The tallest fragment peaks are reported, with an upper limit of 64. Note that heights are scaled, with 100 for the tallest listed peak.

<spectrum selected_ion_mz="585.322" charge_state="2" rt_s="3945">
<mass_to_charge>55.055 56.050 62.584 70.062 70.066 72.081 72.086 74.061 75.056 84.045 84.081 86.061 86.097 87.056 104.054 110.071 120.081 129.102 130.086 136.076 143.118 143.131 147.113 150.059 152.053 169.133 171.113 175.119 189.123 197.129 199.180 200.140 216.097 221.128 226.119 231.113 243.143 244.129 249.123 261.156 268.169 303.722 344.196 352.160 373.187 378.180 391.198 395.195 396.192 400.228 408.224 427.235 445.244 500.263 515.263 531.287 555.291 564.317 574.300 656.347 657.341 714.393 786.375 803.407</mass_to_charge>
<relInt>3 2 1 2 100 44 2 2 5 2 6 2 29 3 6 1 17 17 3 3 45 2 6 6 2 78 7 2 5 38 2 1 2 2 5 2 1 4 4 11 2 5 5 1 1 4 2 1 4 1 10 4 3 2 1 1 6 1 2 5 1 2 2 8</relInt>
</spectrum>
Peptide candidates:
- GIPVFTFFNK (confident, 99%)
Modifications: none
Theoretical neutral mass: 1168.6281 Da
Share of listed intensity explained: 86%
Bond coverage: 8 of 9
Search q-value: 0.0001
Protein's organism: Fructobacillus tropaeoli
Neutral mass: 1168.629 Da
Labelled peaks: 147.113 is y1, 261.156 is y2, 408.224 is y3, 555.291 is y4, 656.347 is y5, 803.407 is y6, 500.263 is y8(2+), 171.113 is b2, 268.169 is b3, 129.102 is y1-18, 130.086 is y1-17, 243.143 is y2-18, 244.129 is y2-17, 391.198 is y3-17, 786.375 is y6-17, 143.118 is a2, 169.133 is int PV-28, 197.129 is int PV, 221.128 is int FT-28, 231.113 is int FT-18, 249.123 is int FT, 344.196 is int PVF, 378.180 is int FTF-18, 396.192 is int FTF, 445.244 is int PVFT, 70.066 is imm. P, 72.081 is imm. V, 74.061 is imm. T, 84.081 is imm. K-17, 86.097 is imm. L/I, 87.056 is imm. N, 120.081 is imm. F

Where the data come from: Organism(s): Fructobacillus tropaeoli. Experimental condition: strain: CRL 2034; material: cell-free extract; medium: MRSf; time: 24 h growth; extract: size-exclusion chromatography selenium peak fraction, trypsin digest. For digestion, trypsin was used. MS instrument: Q Exactive HF | fragmentation: HCD.